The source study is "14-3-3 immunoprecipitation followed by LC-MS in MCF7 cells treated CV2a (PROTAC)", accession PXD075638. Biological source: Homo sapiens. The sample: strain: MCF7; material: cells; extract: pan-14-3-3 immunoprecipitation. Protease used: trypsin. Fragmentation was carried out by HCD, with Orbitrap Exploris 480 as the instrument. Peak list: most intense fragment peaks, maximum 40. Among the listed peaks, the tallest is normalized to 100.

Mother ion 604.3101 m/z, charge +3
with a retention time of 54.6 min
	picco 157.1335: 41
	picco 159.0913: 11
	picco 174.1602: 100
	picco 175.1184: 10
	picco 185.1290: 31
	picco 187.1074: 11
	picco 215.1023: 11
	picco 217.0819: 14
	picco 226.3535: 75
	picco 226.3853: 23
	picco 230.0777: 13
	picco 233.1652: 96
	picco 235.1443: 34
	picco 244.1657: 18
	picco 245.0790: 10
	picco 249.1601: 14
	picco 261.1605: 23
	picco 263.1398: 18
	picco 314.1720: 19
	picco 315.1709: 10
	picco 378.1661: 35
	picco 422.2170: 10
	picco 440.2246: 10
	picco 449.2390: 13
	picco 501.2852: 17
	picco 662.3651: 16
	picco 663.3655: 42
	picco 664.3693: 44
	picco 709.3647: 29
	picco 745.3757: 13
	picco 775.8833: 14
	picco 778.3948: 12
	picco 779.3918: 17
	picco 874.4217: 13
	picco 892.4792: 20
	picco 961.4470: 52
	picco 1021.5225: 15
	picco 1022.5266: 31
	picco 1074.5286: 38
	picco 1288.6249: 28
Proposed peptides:
1. FIYVDVLSEDEEKPK, almost certain, 99%
Elemental formula: C83H127N17O28
Monoisotopic mass: 1809.9036 Da
Explained intensity: 33%
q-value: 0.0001
Source protein: SAM and SH3 domain-containing protein 1 (SASH1, O94885)
Precursor neutral mass: 1809.908 Da
Order not fixed by the main ion series: F1-I2, Y3-V4, D5-V6, D10-K13, P14-K15
Fragment ions:
	picco 157.1335: 41 [n/a]
	picco 159.0913: 11 [n/a]
	picco 174.1602: 100 [n/a]
	picco 175.1184: 10 [n/a]
	picco 185.1290: 31 [n/a]
	picco 187.1074: 11 [n/a]
	picco 215.1023: 11 [n/a]
	picco 217.0819: 14 [n/a]
	picco 226.3535: 75 [n/a]
	picco 226.3853: 23 [n/a]
	picco 230.0777: 13 [n/a]
	picco 233.1652: 96 [a2]
	picco 235.1443: 34 [n/a]
	picco 244.1657: 18 [y2]
	picco 245.0790: 10 [n/a]
	picco 249.1601: 14 [n/a]
	picco 261.1605: 23 [b2]
	picco 263.1398: 18 [n/a]
	picco 314.1720: 19 [internal VDV]
	picco 315.1709: 10 [n/a]
	picco 378.1661: 35 [internal YVD]
	picco 422.2170: 10 [n/a]
	picco 440.2246: 10 [n/a]
	picco 449.2390: 13 [n/a]
	picco 501.2852: 17 [n/a]
	picco 662.3651: 16 [n/a]
	picco 663.3655: 42 [n/a]
	picco 664.3693: 44 [n/a]
	picco 709.3647: 29 [n/a]
	picco 745.3757: 13 [y6]
	picco 775.8833: 14 [y13^2]
	picco 778.3948: 12 [n/a]
	picco 779.3918: 17 [n/a]
	picco 874.4217: 13 [y7]
	picco 892.4792: 20 [n/a]
	picco 961.4470: 52 [y8]
	picco 1021.5225: 15 [n/a]
	picco 1022.5266: 31 [n/a]
	picco 1074.5286: 38 [y9]
	picco 1288.6249: 28 [y11]